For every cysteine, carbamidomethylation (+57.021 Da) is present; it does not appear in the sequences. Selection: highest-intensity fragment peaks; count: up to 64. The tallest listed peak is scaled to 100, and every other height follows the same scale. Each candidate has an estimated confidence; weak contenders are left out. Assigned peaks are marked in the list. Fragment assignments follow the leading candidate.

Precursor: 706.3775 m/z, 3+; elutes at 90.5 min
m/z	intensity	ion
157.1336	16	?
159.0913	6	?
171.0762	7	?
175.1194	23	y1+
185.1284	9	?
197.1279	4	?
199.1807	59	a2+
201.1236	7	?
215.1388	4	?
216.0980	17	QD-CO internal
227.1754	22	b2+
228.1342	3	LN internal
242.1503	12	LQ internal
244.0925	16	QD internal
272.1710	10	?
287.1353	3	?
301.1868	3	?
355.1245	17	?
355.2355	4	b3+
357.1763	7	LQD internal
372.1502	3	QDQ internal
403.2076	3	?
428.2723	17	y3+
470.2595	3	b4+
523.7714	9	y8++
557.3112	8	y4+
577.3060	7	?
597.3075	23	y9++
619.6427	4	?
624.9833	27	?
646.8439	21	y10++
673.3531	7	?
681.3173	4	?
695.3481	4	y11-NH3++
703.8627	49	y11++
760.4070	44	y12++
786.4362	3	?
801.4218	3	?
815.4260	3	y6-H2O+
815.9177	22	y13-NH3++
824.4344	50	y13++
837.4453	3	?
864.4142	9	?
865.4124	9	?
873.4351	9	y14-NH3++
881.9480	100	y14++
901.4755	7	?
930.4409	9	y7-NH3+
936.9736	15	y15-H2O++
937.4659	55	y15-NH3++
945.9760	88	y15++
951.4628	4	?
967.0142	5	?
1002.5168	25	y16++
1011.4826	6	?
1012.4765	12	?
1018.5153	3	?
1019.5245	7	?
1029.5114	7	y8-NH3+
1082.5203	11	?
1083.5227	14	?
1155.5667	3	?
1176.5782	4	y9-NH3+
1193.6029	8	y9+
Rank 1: ILQDQLNVFVNFEEPRR
Match confidence: 99%
Next best: nothing close
Monoisotopic mass: 2116.1065 Da | Intensity explained: 75% | Backbone bonds with an ion: 12 of 16 | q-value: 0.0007

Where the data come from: Organism of origin: Methylocystis hydrogenophila. Cell pellets lysed by sonication in 2% sodium deoxycholate with TCEP at 95 °C, alkylated with iodoacetamide, digested with LysC and trypsin, SDC removed with TFA, C18 desalted; label-free LC-MS/MS on Q Exactive. Recorded for this sample: strain: SC2; material: cells. The sample was digested using trypsin. The instrument was Q Exactive.